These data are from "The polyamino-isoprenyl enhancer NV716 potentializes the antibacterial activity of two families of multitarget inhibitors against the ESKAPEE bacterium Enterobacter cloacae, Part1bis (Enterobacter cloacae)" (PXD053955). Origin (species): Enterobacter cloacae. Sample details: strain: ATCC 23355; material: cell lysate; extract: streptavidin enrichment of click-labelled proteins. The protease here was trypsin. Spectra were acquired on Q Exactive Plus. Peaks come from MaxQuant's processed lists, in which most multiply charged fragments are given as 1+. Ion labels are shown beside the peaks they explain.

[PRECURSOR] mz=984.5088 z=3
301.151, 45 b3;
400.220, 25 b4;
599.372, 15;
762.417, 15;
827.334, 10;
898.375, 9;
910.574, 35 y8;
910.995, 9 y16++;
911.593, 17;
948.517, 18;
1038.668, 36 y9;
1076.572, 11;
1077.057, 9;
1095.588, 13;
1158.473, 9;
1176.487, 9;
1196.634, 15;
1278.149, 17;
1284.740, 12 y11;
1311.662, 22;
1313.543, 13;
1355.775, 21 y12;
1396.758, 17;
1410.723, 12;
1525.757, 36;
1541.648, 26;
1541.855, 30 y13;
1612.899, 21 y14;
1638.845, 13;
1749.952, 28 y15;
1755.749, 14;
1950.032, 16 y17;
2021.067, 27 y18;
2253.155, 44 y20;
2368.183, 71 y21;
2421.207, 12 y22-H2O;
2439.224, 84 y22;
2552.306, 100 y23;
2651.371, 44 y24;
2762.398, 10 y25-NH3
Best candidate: TAQVLADTMAEAHAWAMDKPITPTLIR (very high)
PTMs: none
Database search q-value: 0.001
Measured neutral mass: 2950.505 Da
Order taken from the database: T1-Q3, T8-M9, M17-D18, P20-R27